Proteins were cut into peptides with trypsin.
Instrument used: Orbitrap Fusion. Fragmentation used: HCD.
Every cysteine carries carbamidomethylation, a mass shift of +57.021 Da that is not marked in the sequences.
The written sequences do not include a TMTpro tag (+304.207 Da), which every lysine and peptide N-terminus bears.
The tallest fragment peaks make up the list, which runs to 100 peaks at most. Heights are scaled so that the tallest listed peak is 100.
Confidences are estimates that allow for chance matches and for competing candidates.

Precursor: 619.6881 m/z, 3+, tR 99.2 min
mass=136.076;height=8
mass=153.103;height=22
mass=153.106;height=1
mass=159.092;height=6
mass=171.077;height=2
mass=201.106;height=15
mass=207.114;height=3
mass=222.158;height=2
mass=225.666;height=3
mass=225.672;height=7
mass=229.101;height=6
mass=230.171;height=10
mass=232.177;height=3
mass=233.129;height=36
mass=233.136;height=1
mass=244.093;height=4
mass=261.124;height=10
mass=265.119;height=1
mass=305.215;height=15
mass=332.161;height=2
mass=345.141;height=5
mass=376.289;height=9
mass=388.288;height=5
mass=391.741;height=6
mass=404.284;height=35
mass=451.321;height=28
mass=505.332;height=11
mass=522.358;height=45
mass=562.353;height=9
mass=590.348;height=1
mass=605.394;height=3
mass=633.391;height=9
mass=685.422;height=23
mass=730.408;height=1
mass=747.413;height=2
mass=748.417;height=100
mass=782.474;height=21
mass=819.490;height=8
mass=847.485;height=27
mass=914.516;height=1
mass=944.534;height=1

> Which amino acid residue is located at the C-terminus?
Lysine, i.e. K.

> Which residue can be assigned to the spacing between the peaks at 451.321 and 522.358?
Gap 71.037: alanine (A), residue mass 71.037.

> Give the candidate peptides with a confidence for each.
1) VTGADVPMPYAK: 99%

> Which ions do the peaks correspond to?
451.321 = y1; 522.358 = y2; 685.422 = y3; 782.474 = y4; 391.741 = y4 2+; 404.284 = b1; 505.332 = b2; 562.353 = b3; 633.391 = b4; 748.417 = b5; 847.485 = b6; 944.534 = b7; 730.408 = b5-H2O; 376.289 = a1; 605.394 = a4; 819.490 = a6; 201.106 = internal PM-CO; 229.101 = internal PM; 233.129 = internal PY-CO; 244.093 = internal GAD; 261.124 = internal PY; 332.161 = internal PYA; 345.141 = internal TGAD; 136.076 = imm(Y); 305.215 = whole tag

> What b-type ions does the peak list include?
b1, b2, b3, b4, b5, b6 and b7.

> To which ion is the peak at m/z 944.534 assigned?
The peak at m/z 944.534 comes from b7, that is, the first 7 residues (VTGADVP), charge 1+.

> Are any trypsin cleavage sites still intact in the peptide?
Missed cleavages: none.

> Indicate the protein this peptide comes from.
Pyruvate dehydrogenase E1 component subunit beta, mitochondrial (Pdhb, P49432), residues 325 to 336.